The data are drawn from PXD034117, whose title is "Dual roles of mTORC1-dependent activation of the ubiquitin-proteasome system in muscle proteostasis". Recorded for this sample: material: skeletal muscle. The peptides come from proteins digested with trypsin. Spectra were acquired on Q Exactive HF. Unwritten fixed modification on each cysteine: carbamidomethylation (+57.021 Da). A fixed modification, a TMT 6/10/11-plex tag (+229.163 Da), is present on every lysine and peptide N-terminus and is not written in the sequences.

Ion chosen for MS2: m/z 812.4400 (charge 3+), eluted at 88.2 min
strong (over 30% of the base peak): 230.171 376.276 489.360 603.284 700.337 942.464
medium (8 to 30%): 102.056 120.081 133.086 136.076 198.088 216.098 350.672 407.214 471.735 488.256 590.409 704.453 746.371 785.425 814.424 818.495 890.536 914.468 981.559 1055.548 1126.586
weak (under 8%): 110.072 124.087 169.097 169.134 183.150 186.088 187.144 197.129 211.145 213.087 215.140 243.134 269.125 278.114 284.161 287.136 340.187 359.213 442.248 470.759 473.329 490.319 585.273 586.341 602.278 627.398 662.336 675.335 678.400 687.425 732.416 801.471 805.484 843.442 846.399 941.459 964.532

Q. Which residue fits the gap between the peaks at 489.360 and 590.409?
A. Subtraction gives 101.049, which matches the residue mass of threonine (T) (101.048).

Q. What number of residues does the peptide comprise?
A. It contains 17 residues.

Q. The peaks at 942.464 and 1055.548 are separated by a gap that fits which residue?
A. The spacing comes out at 113.084. That corresponds to leucine or isoleucine (L/I), residue mass 113.084.

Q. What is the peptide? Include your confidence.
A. EEDPLELANTLYNNTIK
Posterior probability: 90%
Next best: none in contention

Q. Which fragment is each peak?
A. 603.28 [b3], 942.46 [b6], 376.28 [y1], 230.17 [intact tag], 700.34 [b4], 489.36 [y2], 136.08 [imm Y], 1055.55 [b7], 981.56 [y6], 102.06 [imm E], 818.50 [y5], 590.41 [y3], 216.10 [int(NT)], 704.45 [y4], 1126.59 [b8], 198.09 [int(NT-H2O)], 914.47 [a6], 488.26 [b2], 801.47 [y5-NH3], 964.53 [y6-NH3], 269.13 [int(ANT-H2O)], 359.21 [b1], 687.43 [y4-NH3], 340.19 [int(PLE)], 287.14 [int(ANT)], 215.14 [int(TL)], 197.13 [int(TL-H2O)], 183.15 [int(PL-CO)], 243.13 [int(LE)], 211.15 [int(PL)], 585.27 [b3-H2O], 278.11 [int(YN)], 213.09 [int(DP)], 186.09 [int(AN)], 187.14 [int(TL-CO)]

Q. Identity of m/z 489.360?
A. Peak m/z 489.360 -> y2: the last 2 residues (IK), charge 1+.